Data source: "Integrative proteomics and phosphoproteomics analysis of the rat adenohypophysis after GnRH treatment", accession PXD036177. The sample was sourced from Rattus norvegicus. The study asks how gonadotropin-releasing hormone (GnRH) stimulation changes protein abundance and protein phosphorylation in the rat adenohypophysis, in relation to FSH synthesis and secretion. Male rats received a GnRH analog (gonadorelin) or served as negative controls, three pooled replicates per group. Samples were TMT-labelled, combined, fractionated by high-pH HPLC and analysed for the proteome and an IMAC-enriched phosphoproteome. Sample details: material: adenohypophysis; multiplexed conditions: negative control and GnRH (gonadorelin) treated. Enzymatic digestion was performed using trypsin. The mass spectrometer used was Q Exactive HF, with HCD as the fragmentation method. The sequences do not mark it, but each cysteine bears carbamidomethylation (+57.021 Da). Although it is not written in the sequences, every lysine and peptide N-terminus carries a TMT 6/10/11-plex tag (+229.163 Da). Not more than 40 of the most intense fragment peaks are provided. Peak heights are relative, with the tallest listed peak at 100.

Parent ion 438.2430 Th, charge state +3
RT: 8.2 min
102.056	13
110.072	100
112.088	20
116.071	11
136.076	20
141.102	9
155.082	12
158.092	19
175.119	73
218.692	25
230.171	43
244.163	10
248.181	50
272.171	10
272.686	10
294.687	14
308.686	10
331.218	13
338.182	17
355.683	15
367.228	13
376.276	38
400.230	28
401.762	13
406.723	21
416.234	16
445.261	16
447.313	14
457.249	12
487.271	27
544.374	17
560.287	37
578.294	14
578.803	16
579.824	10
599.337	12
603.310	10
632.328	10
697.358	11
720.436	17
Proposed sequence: TREPAEPAGR [95%]
Modifications: only the fixed ones | Chemical formula: C52[13C]4H94N17[15N]O18 | Calculated monoisotopic mass: 1311.7098 Da | Precursor error: -2.0 ppm | Backbone bonds with an ion: 5 of 9 | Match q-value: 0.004 | Protein match: Small nuclear RNA activating complex, polypeptide 1 (Snapc1, A0ABK0LXW8) | Protein positions: 358-367 | Protein's organism: Rattus norvegicus | Observed mass: 1311.707 Da | Stretches of unproven order: P4-E6, P7-G9
What each peak is: 102.056 imm(E) | 112.088 imm(R-NH3) | 158.092 y1-NH3 | 175.119 y1 | 230.171 cleaved tag | 244.163 b2++ | 308.686 b3++ | 331.218 b1 | 400.230 y4 | 457.249 b6++ | 599.337 b3-NH3 | 697.358 y7